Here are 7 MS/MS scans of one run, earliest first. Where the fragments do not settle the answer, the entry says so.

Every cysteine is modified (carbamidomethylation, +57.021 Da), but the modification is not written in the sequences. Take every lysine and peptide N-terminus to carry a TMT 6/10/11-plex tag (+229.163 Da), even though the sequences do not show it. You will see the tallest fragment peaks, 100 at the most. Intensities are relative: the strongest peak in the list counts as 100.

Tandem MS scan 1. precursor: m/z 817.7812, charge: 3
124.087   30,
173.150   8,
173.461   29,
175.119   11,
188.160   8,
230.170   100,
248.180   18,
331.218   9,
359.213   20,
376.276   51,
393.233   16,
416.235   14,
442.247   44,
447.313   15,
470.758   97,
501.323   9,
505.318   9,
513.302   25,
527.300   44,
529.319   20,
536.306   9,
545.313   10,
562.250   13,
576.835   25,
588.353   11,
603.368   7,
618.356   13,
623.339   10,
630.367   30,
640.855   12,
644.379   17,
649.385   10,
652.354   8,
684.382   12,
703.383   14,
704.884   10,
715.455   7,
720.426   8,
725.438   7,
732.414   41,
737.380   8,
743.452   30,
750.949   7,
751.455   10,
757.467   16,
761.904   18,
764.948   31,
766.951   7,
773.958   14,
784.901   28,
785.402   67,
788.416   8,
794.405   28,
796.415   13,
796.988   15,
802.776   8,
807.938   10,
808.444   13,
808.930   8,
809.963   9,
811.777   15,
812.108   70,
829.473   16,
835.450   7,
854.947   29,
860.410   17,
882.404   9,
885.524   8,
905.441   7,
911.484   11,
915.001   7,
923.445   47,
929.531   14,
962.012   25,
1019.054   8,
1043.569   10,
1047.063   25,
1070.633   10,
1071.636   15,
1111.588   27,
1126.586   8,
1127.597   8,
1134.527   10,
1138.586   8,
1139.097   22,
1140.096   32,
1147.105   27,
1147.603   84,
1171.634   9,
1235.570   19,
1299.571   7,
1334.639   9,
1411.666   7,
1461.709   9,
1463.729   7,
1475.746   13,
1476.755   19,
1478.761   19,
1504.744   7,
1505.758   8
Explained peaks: 230.170: tag ion, 812.108: precursor-NH3+++, 376.276: y1+, 923.445: y6+, 764.948: b9++, 630.367: b4+, 743.452: b5+, 854.947: y10++, 794.405: y5+, 962.012: y12++, 1047.063: y14++, 359.213: b1+, 529.319: b3+, 761.904: y9++, 829.473: b10++, 811.777: precursor-H2O+++, 929.531: b6+, 416.235: b2+, 640.855: y7++, 911.484: y11++, 623.339: y3+, 704.884: y8++, 1043.569: b7+, 501.323: a3+, 1171.634: b8+, 331.218: a1+, 536.306: y2+, 737.380: y4+, 915.001: b12++, 905.441: y6-H2O+, 725.438: b5-H2O+, 715.455: a5+
Peptide matches:
1) EGLTIWNQKQ(deam)GNSCK | 0.99

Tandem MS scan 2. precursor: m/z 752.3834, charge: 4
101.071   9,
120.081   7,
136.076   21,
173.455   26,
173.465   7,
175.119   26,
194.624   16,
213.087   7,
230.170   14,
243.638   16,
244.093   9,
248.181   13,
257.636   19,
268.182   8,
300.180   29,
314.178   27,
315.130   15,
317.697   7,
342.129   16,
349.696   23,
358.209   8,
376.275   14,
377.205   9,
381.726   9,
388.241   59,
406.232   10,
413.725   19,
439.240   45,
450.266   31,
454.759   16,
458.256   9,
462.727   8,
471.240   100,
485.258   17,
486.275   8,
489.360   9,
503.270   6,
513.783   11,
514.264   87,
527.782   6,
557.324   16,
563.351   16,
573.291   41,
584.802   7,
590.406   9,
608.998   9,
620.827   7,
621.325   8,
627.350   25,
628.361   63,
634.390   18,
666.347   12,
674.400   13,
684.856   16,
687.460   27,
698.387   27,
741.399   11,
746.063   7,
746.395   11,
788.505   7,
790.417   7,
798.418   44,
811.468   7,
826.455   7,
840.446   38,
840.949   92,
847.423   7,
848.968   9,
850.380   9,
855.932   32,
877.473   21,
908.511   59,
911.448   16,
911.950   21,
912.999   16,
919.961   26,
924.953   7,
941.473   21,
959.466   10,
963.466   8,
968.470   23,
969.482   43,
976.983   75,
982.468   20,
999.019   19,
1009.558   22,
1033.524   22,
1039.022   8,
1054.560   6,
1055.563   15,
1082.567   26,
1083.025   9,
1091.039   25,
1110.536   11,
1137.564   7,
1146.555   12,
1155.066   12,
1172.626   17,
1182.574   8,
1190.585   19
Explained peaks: 471.240: b6++, 514.264: b2+, 976.983: y16++, 388.241: y3+, 798.418: y13++, 855.932: y14++, 450.266: b2-CH4SO+, 314.178: b3++, 698.387: b4+, 175.119: y1+, 919.961: y15++, 627.350: b3+, 1091.039: y18++, 349.696: b4++, 968.470: y16-NH3++, 1033.524: y17++, 136.076: immonium Y, 877.473: b6-CH4SO+, 941.473: b6+, 911.950: y15-NH3++ 13C, 413.725: b5++, 1190.585: y20++, 257.636: b2++, 634.390: b4-CH4SO+, 485.258: y4-H2O+, 563.351: b3-CH4SO+, 684.856: y11++, 911.448: y15-NH3++, 194.624: y3++, 315.130: int(AQD), 230.170: tag ion, 1146.555: y19-NH3++, 1155.066: y19++, 741.399: y12++, 1110.536: y9-NH3+, 101.071: immonium Q, 244.093: int(QD), 377.205: b1+, 850.380: y7-NH3+, 486.275: a2+, 963.466: y8-NH3+, 462.727: b6-NH3++, 621.325: y10++ 13C, 620.827: y10++, 584.802: b8++, 847.423: y14-NH3++, 120.081: immonium F, 503.270: y4+, 1054.560: b7+, 527.782: b7++
Peptide matches:
1) M(ox)HIAQDINQDNLQLFLNSYN(deam)GRR | 0.98

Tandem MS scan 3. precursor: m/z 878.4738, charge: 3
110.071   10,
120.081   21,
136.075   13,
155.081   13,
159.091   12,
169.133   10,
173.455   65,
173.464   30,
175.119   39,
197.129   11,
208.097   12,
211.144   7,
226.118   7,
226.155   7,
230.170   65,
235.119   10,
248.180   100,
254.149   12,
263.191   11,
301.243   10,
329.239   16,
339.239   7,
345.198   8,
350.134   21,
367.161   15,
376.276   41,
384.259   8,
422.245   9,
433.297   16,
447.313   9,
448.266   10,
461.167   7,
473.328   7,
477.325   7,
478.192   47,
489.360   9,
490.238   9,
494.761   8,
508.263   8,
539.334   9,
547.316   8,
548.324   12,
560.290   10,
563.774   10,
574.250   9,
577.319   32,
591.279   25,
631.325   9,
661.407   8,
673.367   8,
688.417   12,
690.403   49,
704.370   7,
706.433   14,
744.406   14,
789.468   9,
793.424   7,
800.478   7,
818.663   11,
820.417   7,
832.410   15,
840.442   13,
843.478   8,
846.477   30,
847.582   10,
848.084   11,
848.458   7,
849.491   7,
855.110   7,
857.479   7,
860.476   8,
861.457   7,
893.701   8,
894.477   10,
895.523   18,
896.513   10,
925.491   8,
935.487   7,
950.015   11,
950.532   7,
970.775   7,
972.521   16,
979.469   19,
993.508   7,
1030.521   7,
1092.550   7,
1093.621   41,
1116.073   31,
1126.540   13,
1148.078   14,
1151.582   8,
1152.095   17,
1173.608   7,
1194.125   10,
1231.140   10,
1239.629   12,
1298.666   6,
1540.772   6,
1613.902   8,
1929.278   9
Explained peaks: 230.170: tag ion, 1093.621: y8+, 376.276: y1+, 120.081: immonium F, 979.469: b7+, 895.523: y6+, 433.297: y2+, 832.410: b6+, 1126.540: b8+, 1239.629: b9+, 548.324: y3+, 560.290: b3+, 448.266: y6++, 110.071: immonium H, 547.316: y8++, 661.407: y4+, 345.198: b1+, 1092.550: b18-NH3++, 1540.772: b12+
Peptide matches:
1) N(deam)TNGSQFFITTVPTPHLDGK | 0.80
2) NTN(deam)GSQFFITTVPTPHLDGK | 0.15

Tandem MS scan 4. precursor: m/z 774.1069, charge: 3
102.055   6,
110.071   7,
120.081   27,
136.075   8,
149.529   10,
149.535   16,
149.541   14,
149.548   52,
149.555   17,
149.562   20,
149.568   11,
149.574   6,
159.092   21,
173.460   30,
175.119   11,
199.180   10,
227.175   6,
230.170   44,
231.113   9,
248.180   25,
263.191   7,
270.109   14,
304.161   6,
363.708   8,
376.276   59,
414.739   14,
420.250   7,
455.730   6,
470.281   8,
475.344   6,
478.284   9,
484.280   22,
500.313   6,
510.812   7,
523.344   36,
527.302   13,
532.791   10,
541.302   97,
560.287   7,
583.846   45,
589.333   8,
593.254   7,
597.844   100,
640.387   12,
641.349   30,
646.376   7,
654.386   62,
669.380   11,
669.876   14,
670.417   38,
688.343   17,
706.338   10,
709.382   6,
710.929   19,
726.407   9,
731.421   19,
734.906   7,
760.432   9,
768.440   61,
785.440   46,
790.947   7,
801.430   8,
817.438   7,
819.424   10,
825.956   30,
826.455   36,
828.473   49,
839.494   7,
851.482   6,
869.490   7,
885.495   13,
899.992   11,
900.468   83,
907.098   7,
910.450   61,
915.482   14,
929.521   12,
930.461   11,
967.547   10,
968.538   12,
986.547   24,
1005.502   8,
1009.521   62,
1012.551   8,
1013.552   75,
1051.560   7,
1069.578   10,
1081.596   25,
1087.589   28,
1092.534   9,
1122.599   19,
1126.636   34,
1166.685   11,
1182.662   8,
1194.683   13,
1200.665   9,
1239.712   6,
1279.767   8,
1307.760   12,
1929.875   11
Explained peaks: 597.844: b8++, 541.302: b7++, 900.468: y5+, 1013.552: y6+, 654.386: b9++, 768.440: b11++, 376.276: y1+, 785.440: y4+, 230.170: tag ion, 670.417: y3+, 523.344: y2+, 826.455: b12++ 13C, 1126.636: y7+, 825.956: b12++, 120.081: immonium F, 1081.596: b7+, 484.280: b6++, 710.929: b10++, 1194.683: b8+, 1307.760: b9+, 1166.685: a8+, 199.180: int(LL-CO), 532.791: b7-NH3++, 967.547: b6+, 726.407: b4+, 1279.767: a9+, 589.333: b8-NH3++, 363.708: b4++, 817.438: b12-NH3++, 420.250: b5++, 839.494: b5+, 1239.712: y8+, 227.175: int(LL), 500.313: b2+, 709.382: b4-NH3+, 102.055: immonium E
Peptide matches:
1) RNPELQNLLLDDFFK | 0.99

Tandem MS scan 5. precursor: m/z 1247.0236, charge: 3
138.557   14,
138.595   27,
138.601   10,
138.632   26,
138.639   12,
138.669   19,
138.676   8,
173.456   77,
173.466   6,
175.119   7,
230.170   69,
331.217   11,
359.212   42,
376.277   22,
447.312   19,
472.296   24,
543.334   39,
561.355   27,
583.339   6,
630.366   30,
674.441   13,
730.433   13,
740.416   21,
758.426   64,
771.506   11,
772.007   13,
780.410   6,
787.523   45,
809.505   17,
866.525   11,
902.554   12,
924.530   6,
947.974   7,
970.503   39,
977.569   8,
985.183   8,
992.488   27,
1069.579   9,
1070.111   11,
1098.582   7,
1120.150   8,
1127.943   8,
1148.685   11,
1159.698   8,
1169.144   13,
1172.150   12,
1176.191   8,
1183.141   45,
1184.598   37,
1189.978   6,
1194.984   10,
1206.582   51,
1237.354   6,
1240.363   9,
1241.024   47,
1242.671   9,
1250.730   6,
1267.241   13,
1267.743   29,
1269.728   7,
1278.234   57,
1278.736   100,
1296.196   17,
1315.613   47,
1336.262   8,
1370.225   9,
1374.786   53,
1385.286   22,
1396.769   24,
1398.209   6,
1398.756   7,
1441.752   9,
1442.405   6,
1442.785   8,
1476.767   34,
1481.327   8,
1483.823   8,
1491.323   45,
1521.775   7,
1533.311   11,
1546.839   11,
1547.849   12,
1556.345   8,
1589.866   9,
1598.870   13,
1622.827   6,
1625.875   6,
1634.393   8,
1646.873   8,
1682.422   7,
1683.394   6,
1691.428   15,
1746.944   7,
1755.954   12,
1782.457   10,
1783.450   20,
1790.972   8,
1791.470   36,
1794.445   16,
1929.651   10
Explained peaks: 1278.736: y20++ 13C, 230.170: tag ion, 758.426: b5+, 1278.234: y20++, 1241.024: precursor-H2O+++, 1491.323: y24++, 787.523: y5+, 359.212: b1+, 970.503: b7+, 543.334: b3+, 1184.598: b9+, 1476.767: b24++, 630.366: b4+, 561.355: y3+, 472.296: b2+, 1396.769: y10+, 1385.286: y22++, 376.277: y1+, 740.416: b5-H2O+, 447.312: y2+, 1296.196: b21++, 730.433: a5+, 1598.870: y26++, 674.441: y4+, 1172.150: b19++, 902.554: y6+, 1148.685: y8+, 1546.839: y25-NH3++, 331.217: a1+, 1533.311: b25++, 1070.111: y16++, 1069.579: b8+, 1589.866: b26++, 1646.873: b27++, 1634.393: y27++, 977.569: y13++, 1176.191: y18++, 1442.785: y23++, 1269.728: y20-NH3++, 1625.875: y27-NH3++
Peptide matches:
1) ELASQPDVDGFLVGGASLKPEFVDIINAK with a sodium ion in place of a proton (+21.982 Da) (unlocalised) | 0.90

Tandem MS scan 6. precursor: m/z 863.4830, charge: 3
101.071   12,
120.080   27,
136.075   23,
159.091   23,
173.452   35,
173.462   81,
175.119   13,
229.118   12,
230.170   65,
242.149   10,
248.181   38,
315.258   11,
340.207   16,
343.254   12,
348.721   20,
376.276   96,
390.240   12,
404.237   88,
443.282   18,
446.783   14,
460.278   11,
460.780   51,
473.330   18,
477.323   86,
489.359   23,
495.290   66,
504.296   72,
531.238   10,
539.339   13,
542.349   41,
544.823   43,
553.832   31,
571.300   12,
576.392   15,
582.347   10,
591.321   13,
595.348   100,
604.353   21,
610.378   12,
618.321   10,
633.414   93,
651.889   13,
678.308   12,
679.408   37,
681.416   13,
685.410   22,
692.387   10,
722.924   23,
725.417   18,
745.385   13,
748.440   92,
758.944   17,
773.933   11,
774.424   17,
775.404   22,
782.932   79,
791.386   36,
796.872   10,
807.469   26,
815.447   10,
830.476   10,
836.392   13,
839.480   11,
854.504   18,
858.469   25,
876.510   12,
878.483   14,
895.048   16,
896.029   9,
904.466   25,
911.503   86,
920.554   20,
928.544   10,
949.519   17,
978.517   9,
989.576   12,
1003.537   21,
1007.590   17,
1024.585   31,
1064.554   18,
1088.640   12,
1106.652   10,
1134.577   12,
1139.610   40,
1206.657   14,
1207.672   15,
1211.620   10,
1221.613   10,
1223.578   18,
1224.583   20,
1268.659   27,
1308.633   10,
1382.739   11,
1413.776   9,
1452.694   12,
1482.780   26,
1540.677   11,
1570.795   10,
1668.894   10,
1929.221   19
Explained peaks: 595.348: b9-H2O++, 376.276: y1+, 633.414: y4+, 748.440: y5+, 404.237: b5++, 911.503: y6+, 477.323: y2+, 782.932: b12++, 504.296: b7++, 495.290: b7-H2O++, 230.170: tag ion, 460.780: b6++, 544.823: b8-H2O++, 542.349: b3+, 1139.610: y8+, 679.408: b4+, 553.832: b8++, 1024.585: y7+, 1268.659: y9+, 1482.780: y11+, 807.469: b5+, 136.075: immonium Y, 604.353: b9++, 920.554: b6+, 725.417: b11++, 443.282: b2+, 774.424: b12-NH3++, 1007.590: b7+, 340.207: b4++, 576.392: y3+, 651.889: b10-H2O++, 989.576: b7-H2O+, 229.118: int(DL), 101.071: immonium Q, 1088.640: b8-H2O+, 773.933: b12-H2O++, 839.480: b13++, 1668.894: y13+, 242.149: int(QL), 1106.652: b8+, 978.517: b15++
Peptide matches:
1) NVVHQLSVTLEDLYN(deam)GVTK | 0.99

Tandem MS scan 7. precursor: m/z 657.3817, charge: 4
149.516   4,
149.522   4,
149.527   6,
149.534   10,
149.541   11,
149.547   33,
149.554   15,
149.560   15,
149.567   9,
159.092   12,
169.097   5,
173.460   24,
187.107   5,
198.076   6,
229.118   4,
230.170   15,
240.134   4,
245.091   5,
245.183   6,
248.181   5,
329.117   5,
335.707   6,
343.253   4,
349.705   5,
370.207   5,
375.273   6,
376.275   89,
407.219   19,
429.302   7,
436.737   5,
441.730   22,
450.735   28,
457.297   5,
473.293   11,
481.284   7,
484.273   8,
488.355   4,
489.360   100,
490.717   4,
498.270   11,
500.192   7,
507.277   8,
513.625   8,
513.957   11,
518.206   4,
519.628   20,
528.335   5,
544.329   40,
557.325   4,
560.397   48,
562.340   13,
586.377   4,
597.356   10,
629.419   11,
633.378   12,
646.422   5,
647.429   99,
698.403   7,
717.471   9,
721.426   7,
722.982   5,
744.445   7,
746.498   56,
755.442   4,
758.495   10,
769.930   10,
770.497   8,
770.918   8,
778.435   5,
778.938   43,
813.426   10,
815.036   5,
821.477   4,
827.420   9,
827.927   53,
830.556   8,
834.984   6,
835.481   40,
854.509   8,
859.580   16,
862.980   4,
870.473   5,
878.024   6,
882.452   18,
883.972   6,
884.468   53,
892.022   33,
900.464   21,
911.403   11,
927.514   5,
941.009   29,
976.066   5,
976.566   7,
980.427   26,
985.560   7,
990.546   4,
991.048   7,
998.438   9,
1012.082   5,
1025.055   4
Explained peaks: 489.360: y2+, 647.429: y4+, 376.275: y1+, 746.498: y5+, 884.468: b12++, 827.927: b11++, 560.397: y3+, 778.938: b11-H3PO4++, 544.329: int(AKD), 835.481: b12-H3PO4++, 892.022: b13-H3PO4++, 941.009: b13++, 980.427: b7-H2O+, 900.464: b7-H3PO4+, 859.580: y6+, 230.170: tag ion, 629.419: y4-H2O+, 911.403: b6+, 473.293: int(KD), 813.426: b6-H3PO4+, 758.495: y10++, 597.356: b4-H3PO4+, 998.438: b7+, 991.048: b14++ 13C, 721.426: b10-H3PO4++, 698.403: b5-H3PO4+, 429.302: a2+, 245.183: y2++, 457.297: b2+, 187.107: int(VS), 815.036: y11++, 528.335: b3+, 169.097: int(VS-H2O), 722.982: y9++, 1025.055: b15-H2O++, 990.546: b14++, 343.253: b1+, 586.377: int(KDL), 229.118: int(DL)
Peptide matches:
1) INAS(ph)TDSLAKDLIVSALK | 0.95
2) INAST(ph)DSLAKDLIVSALK | 0.05

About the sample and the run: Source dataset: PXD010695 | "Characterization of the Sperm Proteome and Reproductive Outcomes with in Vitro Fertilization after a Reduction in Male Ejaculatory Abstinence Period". The sample is from Homo sapiens. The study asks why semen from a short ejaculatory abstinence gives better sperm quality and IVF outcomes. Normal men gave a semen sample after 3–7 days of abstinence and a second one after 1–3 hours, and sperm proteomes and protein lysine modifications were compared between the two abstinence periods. Experimental condition: material: sperm from semen; clinical group: normal. Proteins were digested with trypsin. Mass spectrometer Orbitrap Fusion, fragmentation HCD.